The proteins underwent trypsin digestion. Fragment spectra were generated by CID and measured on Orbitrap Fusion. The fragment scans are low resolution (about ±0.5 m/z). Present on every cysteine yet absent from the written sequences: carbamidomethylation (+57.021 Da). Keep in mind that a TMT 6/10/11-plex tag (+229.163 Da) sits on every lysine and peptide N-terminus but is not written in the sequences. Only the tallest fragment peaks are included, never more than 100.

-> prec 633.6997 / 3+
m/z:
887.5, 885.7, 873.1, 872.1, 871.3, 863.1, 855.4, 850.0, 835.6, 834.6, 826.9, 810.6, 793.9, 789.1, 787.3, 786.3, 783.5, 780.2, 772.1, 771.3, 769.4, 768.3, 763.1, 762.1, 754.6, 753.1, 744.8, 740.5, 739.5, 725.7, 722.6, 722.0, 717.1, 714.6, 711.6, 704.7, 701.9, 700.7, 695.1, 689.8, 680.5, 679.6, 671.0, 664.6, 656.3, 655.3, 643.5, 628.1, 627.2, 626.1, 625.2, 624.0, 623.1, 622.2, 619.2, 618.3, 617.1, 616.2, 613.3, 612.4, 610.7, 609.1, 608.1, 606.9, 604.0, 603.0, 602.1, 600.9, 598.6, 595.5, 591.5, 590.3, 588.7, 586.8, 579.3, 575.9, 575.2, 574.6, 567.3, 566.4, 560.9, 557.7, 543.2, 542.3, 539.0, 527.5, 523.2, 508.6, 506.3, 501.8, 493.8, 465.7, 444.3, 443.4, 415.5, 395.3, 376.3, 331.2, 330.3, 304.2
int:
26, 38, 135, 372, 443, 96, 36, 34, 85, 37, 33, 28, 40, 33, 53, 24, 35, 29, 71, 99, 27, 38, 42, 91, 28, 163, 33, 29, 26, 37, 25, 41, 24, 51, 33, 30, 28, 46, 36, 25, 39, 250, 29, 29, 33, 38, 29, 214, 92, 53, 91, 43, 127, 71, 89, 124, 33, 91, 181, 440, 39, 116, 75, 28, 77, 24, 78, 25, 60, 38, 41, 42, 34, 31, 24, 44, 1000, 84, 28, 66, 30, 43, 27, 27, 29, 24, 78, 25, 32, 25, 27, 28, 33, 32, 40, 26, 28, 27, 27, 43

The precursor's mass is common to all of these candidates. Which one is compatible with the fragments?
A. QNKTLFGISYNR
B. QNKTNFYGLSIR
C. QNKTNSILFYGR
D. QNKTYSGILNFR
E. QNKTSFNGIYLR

QNKTNSILFYGR, option C. In terms of matched b and y ions, the counts are 9 for A, 8 for B, 16 for C, 8 for D and 5 for E.

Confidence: 99%
Fragment matches:
* 542.3 = y4
* 655.3 = y5
* 855.4 = y7
* 771.3 = y11²⁺
* 623.1 = b7²⁺
* 679.6 = b8²⁺
* 753.1 = b9²⁺
* 863.1 = b11²⁺
* 628.1 = p-H2O³⁺